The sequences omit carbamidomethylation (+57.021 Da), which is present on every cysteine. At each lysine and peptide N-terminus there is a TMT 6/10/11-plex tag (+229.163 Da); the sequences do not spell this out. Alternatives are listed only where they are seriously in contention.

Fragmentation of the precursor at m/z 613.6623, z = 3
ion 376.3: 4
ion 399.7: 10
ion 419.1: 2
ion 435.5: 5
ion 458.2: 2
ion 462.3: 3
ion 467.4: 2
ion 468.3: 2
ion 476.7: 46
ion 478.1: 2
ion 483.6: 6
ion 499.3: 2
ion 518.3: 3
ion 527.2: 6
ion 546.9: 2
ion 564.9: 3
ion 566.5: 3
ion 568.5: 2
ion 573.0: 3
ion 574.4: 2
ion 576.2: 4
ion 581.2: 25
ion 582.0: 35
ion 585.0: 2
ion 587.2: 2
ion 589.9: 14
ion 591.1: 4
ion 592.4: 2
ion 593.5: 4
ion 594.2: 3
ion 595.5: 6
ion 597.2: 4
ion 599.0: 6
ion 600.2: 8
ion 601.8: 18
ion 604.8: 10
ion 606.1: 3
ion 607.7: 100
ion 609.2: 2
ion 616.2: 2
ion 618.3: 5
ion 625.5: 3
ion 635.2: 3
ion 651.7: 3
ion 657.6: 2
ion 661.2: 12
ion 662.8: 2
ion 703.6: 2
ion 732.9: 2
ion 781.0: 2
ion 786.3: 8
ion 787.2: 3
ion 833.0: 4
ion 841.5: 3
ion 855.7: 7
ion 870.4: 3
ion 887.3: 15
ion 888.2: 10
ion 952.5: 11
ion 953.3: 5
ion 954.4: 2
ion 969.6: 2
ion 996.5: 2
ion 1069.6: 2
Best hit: WTTPATPGHAQSLSR
Chance of being right: 99%
Formula: C78[13C]4H128N23[15N]O24
Precursor error: +0.7 ppm
Matched intensity: 59%
Bond coverage: 7 of 14
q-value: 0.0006
Taxon: Mus musculus
Neutral mass: 1837.965 Da
Explained peaks:
- y7²⁺, 399.7
- y4, 462.3
- y9²⁺, 476.7
- y10²⁺, 527.2
- b9-H2O²⁺ or b9-NH3²⁺, 581.2
- b9²⁺, 589.9
- prec-H2O³⁺, 607.7
- b3, 618.3
- y6, 661.2
- b5, 786.3
- b5+i, 787.2
- b14²⁺, 833.0
- b6, 887.3
- b6+i, 888.2
- y9, 952.5
- y9+i, 953.3

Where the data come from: Species listed for the study: Homo sapiens and Mus musculus. The sample: material: hippocampus; tmt channels: Ubqln2 knockout and wild type littermates mixed; method: TMT10-plex SPS-MS3, Orbitrap Fusion; fraction: 11. Digestion protease: trypsin. Fragmentation technique: CID. The fragment scans are low resolution (about ±0.5 m/z).